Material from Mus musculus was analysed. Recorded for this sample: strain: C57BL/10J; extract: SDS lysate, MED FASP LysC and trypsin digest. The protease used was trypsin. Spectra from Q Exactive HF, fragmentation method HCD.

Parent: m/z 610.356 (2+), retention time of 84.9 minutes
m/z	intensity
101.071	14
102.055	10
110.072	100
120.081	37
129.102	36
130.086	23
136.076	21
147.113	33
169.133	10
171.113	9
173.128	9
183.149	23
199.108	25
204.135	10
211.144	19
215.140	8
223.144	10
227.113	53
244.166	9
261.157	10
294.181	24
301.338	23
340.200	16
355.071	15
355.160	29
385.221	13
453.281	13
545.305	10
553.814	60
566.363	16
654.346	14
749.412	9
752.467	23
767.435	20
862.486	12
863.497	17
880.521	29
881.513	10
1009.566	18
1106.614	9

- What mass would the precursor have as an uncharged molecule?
  1218.697 Da, where the mass equals 2 times (m/z − 1.00728).

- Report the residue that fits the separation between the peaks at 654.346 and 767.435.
  The gap amounts to 113.089; the matching residue is leucine or isoleucine (L/I) at residue mass 113.084.

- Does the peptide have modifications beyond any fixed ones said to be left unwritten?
  Negative.

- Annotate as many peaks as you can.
  y2 +HA 227.113 | y3 +L 340.200 | y4 +L 453.281 | y5 +L 566.363 | y7 +SV 752.467 | y9 +EQ 1009.566 | y10 +P 1106.614 | y10++ 553.814 | b2 +IP 211.144 | b6 654.346 | b7 +L 767.435 | b8 +L 880.521 | y10-NH3++ 545.305 | b7-H2O 749.412 | b8-H2O 862.486 | b8-NH3 863.497 | a2 183.149 | int. PEQ 355.160 | immonium Q 101.071 | immonium E 102.055 | immonium H 110.072

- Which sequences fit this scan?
  IPEQSVLLLHA
Confidence: almost certain, 99%